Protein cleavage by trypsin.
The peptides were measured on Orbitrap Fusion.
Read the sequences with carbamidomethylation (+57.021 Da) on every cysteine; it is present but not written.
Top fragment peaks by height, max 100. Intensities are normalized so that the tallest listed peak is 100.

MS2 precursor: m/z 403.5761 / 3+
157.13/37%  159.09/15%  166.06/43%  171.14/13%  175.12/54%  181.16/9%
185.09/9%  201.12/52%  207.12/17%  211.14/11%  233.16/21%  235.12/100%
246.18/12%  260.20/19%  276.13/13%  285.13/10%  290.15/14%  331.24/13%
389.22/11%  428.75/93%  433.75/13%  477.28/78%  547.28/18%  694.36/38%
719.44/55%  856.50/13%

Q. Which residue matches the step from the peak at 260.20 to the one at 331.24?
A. The spacing comes out at 71.04. That corresponds to alanine (A), residue mass 71.04.

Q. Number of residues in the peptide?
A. 11 residues in total.

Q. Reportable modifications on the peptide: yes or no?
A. Nope.

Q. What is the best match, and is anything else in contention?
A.
- AALPHFQLALK (very high, 99%)

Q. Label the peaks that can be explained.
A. 260.20 is y2; 331.24 is y3; 719.44 is y6; 856.50 is y7; 428.75 is y7^2; 477.28 is y8^2; 389.22 is internal-FQL; 694.36 is internal-PHFQLA

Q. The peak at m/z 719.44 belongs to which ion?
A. m/z 719.44: y6, the last 6 residues (FQLALK), charge 1+.

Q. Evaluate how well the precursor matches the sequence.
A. Calculated m/z: 403.5765; error: -1.0 ppm.